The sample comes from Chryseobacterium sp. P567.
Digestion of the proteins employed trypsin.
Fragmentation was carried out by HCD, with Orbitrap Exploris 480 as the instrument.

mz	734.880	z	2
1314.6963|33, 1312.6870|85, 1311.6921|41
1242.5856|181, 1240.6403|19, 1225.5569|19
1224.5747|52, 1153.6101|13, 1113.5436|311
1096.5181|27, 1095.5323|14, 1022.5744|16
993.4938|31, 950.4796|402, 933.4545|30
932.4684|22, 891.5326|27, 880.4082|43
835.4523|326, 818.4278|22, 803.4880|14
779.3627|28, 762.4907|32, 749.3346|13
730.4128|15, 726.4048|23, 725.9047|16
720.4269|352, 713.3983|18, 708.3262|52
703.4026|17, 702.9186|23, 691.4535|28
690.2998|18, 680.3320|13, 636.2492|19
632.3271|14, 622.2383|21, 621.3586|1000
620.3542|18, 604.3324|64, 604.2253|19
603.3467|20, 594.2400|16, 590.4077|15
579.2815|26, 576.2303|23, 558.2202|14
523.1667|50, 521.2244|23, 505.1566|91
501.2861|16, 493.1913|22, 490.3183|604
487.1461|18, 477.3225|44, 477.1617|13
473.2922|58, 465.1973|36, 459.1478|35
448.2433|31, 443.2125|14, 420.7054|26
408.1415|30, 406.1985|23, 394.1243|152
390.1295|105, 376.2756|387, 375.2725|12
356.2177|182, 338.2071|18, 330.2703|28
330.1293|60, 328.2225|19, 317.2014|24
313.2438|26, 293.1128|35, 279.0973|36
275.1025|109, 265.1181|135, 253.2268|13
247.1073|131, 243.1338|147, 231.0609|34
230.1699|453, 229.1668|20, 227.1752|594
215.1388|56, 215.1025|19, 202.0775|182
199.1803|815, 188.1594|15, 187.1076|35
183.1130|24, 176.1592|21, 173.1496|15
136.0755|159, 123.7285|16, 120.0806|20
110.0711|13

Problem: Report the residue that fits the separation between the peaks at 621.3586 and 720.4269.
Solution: A gap of 99.0683 fits valine (V), residue mass 99.0684.

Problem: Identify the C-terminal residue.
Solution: Lysine, symbol K.

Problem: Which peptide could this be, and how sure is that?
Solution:
  LLEYDDVMNK(tmt) (very strong)

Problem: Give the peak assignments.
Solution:
136.0755,Y immonium
187.1076,internal-DV-28
199.1803,a2
215.1025,internal-DV
215.1388,internal-LE-28
227.1752,b2
230.1699,tag ion
231.0609,internal-DD
243.1338,internal-LE
265.1181,internal-EY-28
275.1025,internal-EY-18
279.0973,internal-YD
293.1128,internal-EY
328.2225,a3
330.1293,internal-DDV
338.2071,b3-18
356.2177,b3
376.2756,y1
390.1295,internal-EYD-18
394.1243,internal-YDD
406.1985,internal-LEY
408.1415,internal-EYD
473.2922,y2-17
490.3183,y2
493.1913,internal-YDDV
521.2244,internal-LEYD
523.1667,internal-EYDD
603.3467,y3-18
604.3324,y3-17
621.3586,y3
703.4026,y4-17
720.4269,y4
749.3346,b6
818.4278,y5-17
835.4523,y5
932.4684,y6-18
933.4545,y6-17
950.4796,y6
1095.5323,y7-18
1096.5181,y7-17
1113.5436,y7
1224.5747,y8-18
1225.5569,y8-17
1242.5856,y8

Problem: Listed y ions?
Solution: y1, y2, y3, y4, y5, y6, y7 and y8.

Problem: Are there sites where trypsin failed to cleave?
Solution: There are none.